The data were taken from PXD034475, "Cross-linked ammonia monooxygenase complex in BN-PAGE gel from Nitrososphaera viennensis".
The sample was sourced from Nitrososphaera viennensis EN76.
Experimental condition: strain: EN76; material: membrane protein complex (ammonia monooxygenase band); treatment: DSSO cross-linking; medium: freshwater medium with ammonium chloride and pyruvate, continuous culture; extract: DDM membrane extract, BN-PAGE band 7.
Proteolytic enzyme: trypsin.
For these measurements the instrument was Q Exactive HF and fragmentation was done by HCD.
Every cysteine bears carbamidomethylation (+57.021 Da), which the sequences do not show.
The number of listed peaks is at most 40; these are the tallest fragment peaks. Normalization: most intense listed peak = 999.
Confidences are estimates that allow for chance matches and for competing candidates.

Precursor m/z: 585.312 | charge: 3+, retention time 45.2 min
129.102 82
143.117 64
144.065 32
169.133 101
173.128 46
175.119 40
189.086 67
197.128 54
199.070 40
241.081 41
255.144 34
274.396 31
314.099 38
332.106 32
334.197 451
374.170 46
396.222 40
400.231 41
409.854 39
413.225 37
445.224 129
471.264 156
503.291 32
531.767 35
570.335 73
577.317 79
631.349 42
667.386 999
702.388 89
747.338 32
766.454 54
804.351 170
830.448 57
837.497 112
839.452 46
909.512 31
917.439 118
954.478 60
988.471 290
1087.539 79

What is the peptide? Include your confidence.
KLNDEM(+15.99)GIAVPVAQPR
Est. probability: 0.99

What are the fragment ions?
667.39 = y6, 334.20 = y6++, 988.47 = b9, 804.35 = b7, 917.44 = b8, 837.50 = y8, 169.13 = internal-VP-CO, 1087.54 = b10, 570.34 = y5, 197.13 = internal-VP, 766.45 = y7, 374.17 = b6++, 400.23 = y3, 175.12 = y1, 396.22 = internal-PVAQ, 255.14 = y2-NH3, 747.34 = b6

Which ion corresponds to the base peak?
Identity of m/z 667.386: y6 - the last 6 residues (PVAQPR), charge 1+.